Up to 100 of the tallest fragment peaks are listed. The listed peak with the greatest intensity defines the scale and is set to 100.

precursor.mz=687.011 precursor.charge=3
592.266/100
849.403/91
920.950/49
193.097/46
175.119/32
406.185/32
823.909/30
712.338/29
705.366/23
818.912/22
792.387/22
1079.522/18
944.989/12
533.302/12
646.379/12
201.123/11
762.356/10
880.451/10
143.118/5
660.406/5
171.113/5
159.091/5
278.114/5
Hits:
#1 SSTWHILGAGSLGSLWAC[+57.0215]R [90%]
Formula: C91H139N27O26S | Calculated mass: 2058.0105 Da | Cleavages seen: 6 of 18 | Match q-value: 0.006 | Source protein: 2-dehydropantoate 2-reductase (panE, Q88N64) | Organism: Pseudomonas putida | Order not shown by the fragments: S1-I6, L7-L12, S14-L15, A17-C18
Ion assignments:
143.12,internal-LG-CO
159.09,imm. W
171.11,internal-LG
175.12,y1
201.12,internal-SL
406.19,y3
592.27,y4
712.34,b6
792.39,y6
849.40,y7
1079.52,b11-H2O

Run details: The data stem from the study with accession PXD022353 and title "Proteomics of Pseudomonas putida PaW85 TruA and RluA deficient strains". The sample was sourced from Pseudomonas putida KT2440. Recorded for this sample: strain: PaW85 (KT2440 isogenic); material: whole cells; genotype: rluA deletion; medium: M9 glucose + casamino acids; time: mid-log phase. Peptides were generated by digestion with trypsin. Acquired on LTQ Orbitrap XL.